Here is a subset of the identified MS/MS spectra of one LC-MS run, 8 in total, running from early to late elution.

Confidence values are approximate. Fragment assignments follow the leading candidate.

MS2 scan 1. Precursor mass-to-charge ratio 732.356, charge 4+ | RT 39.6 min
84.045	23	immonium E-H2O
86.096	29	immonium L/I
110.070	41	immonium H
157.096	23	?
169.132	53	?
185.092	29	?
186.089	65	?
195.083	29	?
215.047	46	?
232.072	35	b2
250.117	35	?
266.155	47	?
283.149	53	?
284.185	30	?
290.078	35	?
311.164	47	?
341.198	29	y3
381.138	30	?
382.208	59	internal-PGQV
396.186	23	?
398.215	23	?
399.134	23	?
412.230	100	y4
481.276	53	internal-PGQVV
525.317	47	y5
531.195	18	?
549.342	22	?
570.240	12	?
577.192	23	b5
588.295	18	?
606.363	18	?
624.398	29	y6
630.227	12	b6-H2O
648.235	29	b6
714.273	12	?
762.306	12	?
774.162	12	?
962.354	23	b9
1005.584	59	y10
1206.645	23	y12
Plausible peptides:
1. AC[+57.0215]EESAEGQVVSPVNYNSPGQVVIAGHK, good, 90%
Monoisotopic mass: 2925.3927 Da
Backbone bonds with an ion: 10 of 27
Stretches of unproven order: A1-C2, E3-S5, E7-Q9, V10-Y16, N17-S18, P19-V22, G26-K28

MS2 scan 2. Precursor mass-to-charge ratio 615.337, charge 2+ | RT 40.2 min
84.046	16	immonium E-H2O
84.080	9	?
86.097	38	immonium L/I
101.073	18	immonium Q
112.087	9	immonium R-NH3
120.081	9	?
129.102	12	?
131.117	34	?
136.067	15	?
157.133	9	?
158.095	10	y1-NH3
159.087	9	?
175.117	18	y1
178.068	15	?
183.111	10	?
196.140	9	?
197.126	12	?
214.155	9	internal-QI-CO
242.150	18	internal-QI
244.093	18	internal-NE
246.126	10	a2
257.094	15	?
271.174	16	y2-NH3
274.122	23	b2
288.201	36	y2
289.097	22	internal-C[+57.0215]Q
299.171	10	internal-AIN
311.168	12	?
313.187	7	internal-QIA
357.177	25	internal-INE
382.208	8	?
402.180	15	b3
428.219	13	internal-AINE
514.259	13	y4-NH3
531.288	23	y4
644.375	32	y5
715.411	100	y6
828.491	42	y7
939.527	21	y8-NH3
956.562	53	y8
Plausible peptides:
1. LC[+57.0215]QIAINELR, firm, 99%
Monoisotopic mass: 1228.6598 Da
Backbone bonds with an ion: 7 of 9
Stretches of unproven order: L1-C2, N7-E8

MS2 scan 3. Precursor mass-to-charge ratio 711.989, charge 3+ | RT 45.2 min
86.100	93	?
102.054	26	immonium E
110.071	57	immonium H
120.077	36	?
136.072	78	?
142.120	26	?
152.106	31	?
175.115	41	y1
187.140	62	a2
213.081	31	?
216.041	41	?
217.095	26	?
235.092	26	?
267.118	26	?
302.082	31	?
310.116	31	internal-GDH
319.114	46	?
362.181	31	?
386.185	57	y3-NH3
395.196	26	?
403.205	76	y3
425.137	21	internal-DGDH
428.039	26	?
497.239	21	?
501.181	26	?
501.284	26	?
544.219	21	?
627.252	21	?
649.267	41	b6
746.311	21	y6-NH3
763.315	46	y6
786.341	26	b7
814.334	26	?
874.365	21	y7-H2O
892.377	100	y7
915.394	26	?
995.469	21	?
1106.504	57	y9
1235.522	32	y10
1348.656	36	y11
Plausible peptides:
1. LTFDGDHLETIENMDNNR, good, 90%
Monoisotopic mass: 2132.9433 Da
Backbone bonds with an ion: 8 of 17
Stretches of unproven order: L1-D6, T10-I11, N13-D15

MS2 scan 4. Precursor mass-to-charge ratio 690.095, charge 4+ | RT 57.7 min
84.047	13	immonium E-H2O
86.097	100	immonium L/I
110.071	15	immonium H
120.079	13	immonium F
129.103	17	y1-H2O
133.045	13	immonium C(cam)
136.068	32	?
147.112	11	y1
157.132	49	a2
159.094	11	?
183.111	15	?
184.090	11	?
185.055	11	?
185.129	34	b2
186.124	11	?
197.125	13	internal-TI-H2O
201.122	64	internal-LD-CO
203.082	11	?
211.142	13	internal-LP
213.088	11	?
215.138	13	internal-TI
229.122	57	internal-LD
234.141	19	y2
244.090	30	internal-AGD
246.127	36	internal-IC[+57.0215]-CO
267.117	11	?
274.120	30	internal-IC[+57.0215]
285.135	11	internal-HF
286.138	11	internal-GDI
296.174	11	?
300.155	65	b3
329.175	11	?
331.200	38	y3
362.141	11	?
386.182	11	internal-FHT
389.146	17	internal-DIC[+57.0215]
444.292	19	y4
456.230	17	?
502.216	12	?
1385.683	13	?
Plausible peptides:
1. ALDIAGDIC[+57.0215]IYTNHFHTIEELPSK, good, 90%
Monoisotopic mass: 2756.3480 Da
Backbone bonds with an ion: 6 of 23
Stretches of unproven order: A1-L2, I4-E20

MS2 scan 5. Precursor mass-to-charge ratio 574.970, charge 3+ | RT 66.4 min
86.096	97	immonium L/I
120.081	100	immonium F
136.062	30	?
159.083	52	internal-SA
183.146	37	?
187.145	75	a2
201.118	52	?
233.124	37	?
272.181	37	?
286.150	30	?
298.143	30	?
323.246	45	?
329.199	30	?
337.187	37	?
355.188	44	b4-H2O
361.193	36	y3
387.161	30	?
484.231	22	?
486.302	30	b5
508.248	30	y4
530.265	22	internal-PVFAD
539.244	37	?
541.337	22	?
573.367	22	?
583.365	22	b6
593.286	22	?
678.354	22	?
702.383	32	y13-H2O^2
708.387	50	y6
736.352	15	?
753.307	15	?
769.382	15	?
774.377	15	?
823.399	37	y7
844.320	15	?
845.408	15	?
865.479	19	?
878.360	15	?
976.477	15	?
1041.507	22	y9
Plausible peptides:
1. TLSALPVFADSLFADR, good, 90%
Monoisotopic mass: 1721.8988 Da
Backbone bonds with an ion: 7 of 15
Stretches of unproven order: T1-L5, F8-A9, S11-L12, A14-R16

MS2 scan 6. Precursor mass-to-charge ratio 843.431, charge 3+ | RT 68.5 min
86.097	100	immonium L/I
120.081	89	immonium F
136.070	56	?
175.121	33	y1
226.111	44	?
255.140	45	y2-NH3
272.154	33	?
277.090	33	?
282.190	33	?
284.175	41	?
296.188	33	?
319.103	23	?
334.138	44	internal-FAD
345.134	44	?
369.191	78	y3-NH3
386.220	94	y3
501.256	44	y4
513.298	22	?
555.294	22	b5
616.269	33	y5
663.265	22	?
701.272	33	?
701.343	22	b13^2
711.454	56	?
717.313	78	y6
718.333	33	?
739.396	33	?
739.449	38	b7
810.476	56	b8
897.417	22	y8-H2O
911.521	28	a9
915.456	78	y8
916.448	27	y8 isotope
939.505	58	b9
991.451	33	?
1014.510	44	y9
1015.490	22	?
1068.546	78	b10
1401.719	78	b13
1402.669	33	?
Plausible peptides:
1. RPLMGAIAEEFADIVVVTDDNPR, firm, 99%
Monoisotopic mass: 2527.2741 Da
Backbone bonds with an ion: 13 of 22
Stretches of unproven order: R1-G5, A6-I7, F11-D13, N21-P22

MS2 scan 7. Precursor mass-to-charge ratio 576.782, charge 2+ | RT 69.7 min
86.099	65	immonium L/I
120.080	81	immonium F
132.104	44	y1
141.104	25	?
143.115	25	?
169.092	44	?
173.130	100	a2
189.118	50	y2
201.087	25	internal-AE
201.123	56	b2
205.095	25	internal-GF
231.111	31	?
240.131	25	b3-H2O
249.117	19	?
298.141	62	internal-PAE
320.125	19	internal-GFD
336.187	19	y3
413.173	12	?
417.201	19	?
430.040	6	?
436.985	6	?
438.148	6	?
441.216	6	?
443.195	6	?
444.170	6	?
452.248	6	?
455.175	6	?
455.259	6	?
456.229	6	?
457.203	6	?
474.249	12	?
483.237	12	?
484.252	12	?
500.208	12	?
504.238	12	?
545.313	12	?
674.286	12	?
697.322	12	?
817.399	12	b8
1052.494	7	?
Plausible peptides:
1. SLGFDPAEFGL, good, 90%
Monoisotopic mass: 1151.5499 Da
Backbone bonds with an ion: 4 of 10
Stretches of unproven order: S1-L2, G3-E8

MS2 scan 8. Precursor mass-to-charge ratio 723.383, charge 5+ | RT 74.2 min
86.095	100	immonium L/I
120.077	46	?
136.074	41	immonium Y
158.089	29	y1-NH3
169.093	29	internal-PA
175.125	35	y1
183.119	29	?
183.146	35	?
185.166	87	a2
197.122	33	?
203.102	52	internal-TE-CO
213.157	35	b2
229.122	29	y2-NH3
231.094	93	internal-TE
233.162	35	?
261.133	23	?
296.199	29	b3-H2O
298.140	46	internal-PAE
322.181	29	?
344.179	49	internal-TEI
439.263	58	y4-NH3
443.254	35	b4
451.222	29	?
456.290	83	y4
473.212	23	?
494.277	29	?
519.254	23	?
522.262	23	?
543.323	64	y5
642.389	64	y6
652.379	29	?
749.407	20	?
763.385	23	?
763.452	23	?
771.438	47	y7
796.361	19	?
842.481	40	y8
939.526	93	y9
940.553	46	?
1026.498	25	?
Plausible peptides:
1. IVTEIFEEVAEAHLIQPTFITEYPAEVSPLAR, good, 90%
Monoisotopic mass: 3611.8763 Da
Backbone bonds with an ion: 9 of 31
Stretches of unproven order: I1-V2, T3-E4, I5-Y23, P29-A31

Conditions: The peptides come from proteins digested with trypsin.